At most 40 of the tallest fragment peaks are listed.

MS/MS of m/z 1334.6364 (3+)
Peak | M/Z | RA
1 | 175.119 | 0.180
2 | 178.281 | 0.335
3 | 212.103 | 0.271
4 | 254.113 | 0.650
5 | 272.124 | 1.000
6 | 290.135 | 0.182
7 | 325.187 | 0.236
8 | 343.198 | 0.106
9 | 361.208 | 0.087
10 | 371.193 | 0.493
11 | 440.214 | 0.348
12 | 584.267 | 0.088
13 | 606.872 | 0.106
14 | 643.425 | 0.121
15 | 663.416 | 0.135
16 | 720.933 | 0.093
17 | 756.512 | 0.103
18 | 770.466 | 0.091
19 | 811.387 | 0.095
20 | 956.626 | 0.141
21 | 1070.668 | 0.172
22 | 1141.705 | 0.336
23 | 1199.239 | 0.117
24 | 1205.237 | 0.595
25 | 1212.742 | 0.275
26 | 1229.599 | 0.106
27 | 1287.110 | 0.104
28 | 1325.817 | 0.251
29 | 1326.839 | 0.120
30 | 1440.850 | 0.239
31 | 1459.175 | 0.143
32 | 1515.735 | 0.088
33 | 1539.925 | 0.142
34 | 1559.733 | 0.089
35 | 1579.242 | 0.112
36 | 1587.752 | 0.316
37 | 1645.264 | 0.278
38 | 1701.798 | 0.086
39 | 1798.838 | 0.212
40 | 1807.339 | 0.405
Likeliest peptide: STTVPNIDGSLNTEDDDDDEDDVVDLAANSLLNKLIR - 0.99
Mods: none; Formula: C165H269N45O70; Intensity explained: 77%; Bond coverage: 19 of 36; From protein: ATP-dependent RNA helicase DDX25 (Ddx25, Q9QY15); Location: 37-73; Precursor neutral mass: 4000.887 Da
Fragment matches: 175.119 -> y1; 212.103 -> internal PN; 272.124 -> b3-H2O; 290.135 -> b3; 325.187 -> internal PNI; 371.193 -> b4-H2O; 440.214 -> internal PNID; 584.267 -> internal PNIDGS; 606.872 -> y11^2+; 643.425 -> y5; 663.416 -> y12^2+; 720.933 -> y13^2+; 756.512 -> y6; 770.466 -> y14^2+; 811.387 -> b8-NH3; 956.626 -> y8; 1070.668 -> y9; 1141.705 -> y10; 1212.742 -> y11; 1229.599 -> y22^2+; 1287.110 -> y23^2+; 1325.817 -> y12; 1440.850 -> y13; 1459.175 -> y26^2+; 1515.735 -> y27^2+; 1539.925 -> y14; 1579.242 -> y29-NH3^2+; 1587.752 -> y29^2+; 1645.264 -> y30^2+; 1701.798 -> y31^2+; 1798.838 -> y33-NH3^2+; 1807.339 -> y33^2+

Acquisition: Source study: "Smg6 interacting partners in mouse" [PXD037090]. Source species: Mus musculus. Adult mouse testis lysate in nondenaturing buffer; IP with anti-SMG6, anti-SMG7 or rabbit IgG on Dynabeads Protein G; washed; nanoLC (C18, 30 min gradient) Orbitrap MS with HCD data-dependent acquisition. Recorded for this sample: material: chromatoid body from testis; genotype: control (Smg6 floxed, Ngn3-Cre negative); extract: DDX4 immunoprecipitation (chromatoid body isolation). Proteolysis: trypsin. Instrument = LTQ Orbitrap Elite; fragmentation = HCD.